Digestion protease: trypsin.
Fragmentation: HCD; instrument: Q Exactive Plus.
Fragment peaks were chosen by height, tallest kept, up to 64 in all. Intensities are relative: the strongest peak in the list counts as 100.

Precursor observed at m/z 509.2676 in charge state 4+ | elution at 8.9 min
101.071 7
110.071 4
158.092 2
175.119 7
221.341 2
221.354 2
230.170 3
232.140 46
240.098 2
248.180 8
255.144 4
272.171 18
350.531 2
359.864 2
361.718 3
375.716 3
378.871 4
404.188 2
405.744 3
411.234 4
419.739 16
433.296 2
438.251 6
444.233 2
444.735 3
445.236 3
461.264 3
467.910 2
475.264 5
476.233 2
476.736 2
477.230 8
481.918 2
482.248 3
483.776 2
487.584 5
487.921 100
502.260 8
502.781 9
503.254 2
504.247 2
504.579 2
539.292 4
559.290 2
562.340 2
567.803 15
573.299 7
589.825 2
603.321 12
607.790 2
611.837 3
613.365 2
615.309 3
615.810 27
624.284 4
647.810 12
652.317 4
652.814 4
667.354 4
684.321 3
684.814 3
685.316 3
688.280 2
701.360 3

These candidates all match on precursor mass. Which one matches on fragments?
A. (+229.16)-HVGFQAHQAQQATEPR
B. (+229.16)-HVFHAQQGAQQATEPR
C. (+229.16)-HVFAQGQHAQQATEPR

Option B. b and y ions matched to peaks: 12 for A, 17 for B and 12 for C.

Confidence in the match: very high
Matched peaks:
175.119 y(1)
272.171 y(2)
502.260 y(4)
573.299 y(5)
701.360 y(6)
613.365 b(3)
375.716 b(4)++
411.234 b(5)++
475.264 b(6)++
539.292 b(7)++
359.864 b(7)+++
567.803 b(8)++
378.871 b(8)+++
603.321 b(9)++
667.354 b(10)++
445.236 b(10)+++
487.921 b(11)+++
158.092 y(1)-NH3
255.144 y(2)-NH3
559.290 b(8)-NH3++
101.071 imm. Q
110.071 imm. H
230.170 whole tag